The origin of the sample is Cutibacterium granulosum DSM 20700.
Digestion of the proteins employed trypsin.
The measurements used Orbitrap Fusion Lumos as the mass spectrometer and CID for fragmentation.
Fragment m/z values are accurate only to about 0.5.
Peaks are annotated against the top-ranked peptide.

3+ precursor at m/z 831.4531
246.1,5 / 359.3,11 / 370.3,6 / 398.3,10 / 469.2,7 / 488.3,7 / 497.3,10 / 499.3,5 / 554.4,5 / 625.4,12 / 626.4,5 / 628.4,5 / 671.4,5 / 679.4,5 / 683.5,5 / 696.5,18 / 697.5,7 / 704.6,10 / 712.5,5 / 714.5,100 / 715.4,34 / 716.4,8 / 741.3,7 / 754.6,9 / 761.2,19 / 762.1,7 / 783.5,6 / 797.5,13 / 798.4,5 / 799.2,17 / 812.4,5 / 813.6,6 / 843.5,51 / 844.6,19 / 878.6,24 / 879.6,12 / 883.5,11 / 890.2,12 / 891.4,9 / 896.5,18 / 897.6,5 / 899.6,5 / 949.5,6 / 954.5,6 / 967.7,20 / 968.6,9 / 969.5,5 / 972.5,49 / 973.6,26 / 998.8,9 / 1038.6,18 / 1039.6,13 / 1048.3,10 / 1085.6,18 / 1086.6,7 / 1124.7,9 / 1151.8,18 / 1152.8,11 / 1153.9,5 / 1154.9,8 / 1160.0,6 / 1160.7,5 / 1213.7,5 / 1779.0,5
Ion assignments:
mz,ion
714.5,y6
843.5,y7
972.5,y8
715.4,y6 M+1
973.6,y8 M+1
878.6,b9-H2O
967.7,b10
844.6,y7 M+1
761.2,b15++
696.5,b7
1151.8,b12
1085.6,y9
1038.6,b11
896.5,b9
799.2,y14++
797.5,b8
1039.6,b11 M+1
625.4,b6
890.2,b17++ or y16-H2O++
1152.8,b12 M+1
359.3,y3
497.3,b5
398.3,b4
704.6,b14++
1048.3,y19++
968.6,b10 M+1
998.8,y18++
754.6,y13-H2O++
1154.9,y21++
1086.6,y9 M+1
488.3,y4
370.3,a4
949.5,b10-H2O
954.5,y8-H2O
798.4,b8 M+1
679.4,b7-NH3
626.4,b6 M+1
897.6,b9 M+1
246.1,y2
1779.0,b17
1213.7,y10
671.4,y11++
ID: AINVVQATVAALQQLEEPEEIAR
P(correct): 0.99
PTMs: none
Calculated monoisotopic mass: 2491.3282 Da
Matched intensity: 82%
Bonds covered: 18 of 22
Protein match: Small ribosomal subunit protein uS5 (rpsE, U1ETP5)
Residues: 154-176
Neutral mass: 2491.337 Da
Order not shown by the fragments: A1-I2, N3-V4, P18-E19, A22-R23